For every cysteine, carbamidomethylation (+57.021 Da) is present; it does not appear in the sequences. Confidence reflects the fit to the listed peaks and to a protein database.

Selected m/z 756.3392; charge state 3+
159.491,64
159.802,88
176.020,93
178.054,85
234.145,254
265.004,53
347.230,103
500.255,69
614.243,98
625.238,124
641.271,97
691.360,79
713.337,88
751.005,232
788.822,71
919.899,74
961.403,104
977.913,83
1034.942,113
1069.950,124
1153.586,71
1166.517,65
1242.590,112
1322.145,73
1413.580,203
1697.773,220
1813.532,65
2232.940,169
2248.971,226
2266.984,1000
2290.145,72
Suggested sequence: KANDESNEHSDVIDSQELSK + a sodium ion in place of a proton (+21.982 Da) (site open)
Assignment confidence: 40%
Alternatives: other [60%]
Observed mass: 2265.996 Da
Peak labels:
159.491,64 <?>
159.802,88 <?>
176.020,93 <?>
178.054,85 <?>
234.145,254 <y2>
265.004,53 <?>
347.230,103 <y3>
500.255,69 <?>
614.243,98 <?>
625.238,124 <b11 2+>
641.271,97 <?>
691.360,79 <y6>
713.337,88 <?>
751.005,232 <?>
788.822,71 <b14 2+>
919.899,74 <y16 2+>
961.403,104 <?>
977.913,83 <?>
1034.942,113 <?>
1069.950,124 <y19 2+>
1153.586,71 <?>
1166.517,65 <?>
1242.590,112 <y11>
1322.145,73 <?>
1413.580,203 <?>
1697.773,220 <?>
1813.532,65 <?>
2232.940,169 <?>
2248.971,226 <?>
2266.984,1000 <?>
2290.145,72 <?>

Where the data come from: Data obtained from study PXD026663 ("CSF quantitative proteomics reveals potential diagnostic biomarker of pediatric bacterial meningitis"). Species sampled: Homo sapiens. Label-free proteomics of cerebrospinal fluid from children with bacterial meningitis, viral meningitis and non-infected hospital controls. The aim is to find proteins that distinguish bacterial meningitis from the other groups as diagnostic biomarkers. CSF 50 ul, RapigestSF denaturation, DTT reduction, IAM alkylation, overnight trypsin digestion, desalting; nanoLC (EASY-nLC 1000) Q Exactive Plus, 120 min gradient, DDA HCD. Conditions of this sample: material: cerebrospinal fluid. Protease used: trypsin. Where isotope peaks gave a fragment's charge, it was converted to its singly charged m/z.